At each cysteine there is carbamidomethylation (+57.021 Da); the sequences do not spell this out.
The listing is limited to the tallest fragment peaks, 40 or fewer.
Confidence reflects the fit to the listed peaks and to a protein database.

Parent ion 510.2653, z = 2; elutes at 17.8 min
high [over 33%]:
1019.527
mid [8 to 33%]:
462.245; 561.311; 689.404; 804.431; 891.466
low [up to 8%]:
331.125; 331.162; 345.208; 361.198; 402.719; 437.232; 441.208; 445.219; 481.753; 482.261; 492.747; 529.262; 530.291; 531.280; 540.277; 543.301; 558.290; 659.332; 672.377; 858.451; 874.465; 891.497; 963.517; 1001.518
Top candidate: GASDKVTWR, near certain, 99%
Mods: none; Matched intensity: 89%; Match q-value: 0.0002; Source protein: Vitamin B12 receptor (CCNA_01826, A0A0H3C7I0); Protein positions: 197-205; Taxon: Caulobacter vibrioides; Measured neutral mass: 1018.516 Da; Cleavage: one end was not made by the enzyme; Residues the ladder does not order: W8-R9
Identified fragments: 331.125 = b4; 331.162 = int. SDK; 345.208 = y5(2+); 361.198 = y2; 402.719 = y6(2+); 437.232 = y7-H2O(2+); 441.208 = b5-H2O; 445.219 = y3-NH3; 462.245 = y3; 481.753 = y8(2+); 530.291 = a6; 540.277 = b6-H2O; 543.301 = y4-H2O; 558.290 = b6; 561.311 = y4; 659.332 = b7; 672.377 = y5-NH3; 689.404 = y5; 804.431 = y6; 891.466 = y7; 1019.527 = parent

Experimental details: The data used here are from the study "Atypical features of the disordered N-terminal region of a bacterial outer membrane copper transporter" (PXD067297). The sample was prepared from Caulobacter vibrioides NA1000. Periplasmic/OM extraction with Zwittergent, FASP digestion with trypsin or trypsin/Glu-C, nanoElute C18 column, timsTOF Pro PASEF, Mascot search. Recorded for this sample: strain: NA1000; medium: PYE. Peptides were generated by digestion with trypsin. Acquisition instrument: timsTOF Pro.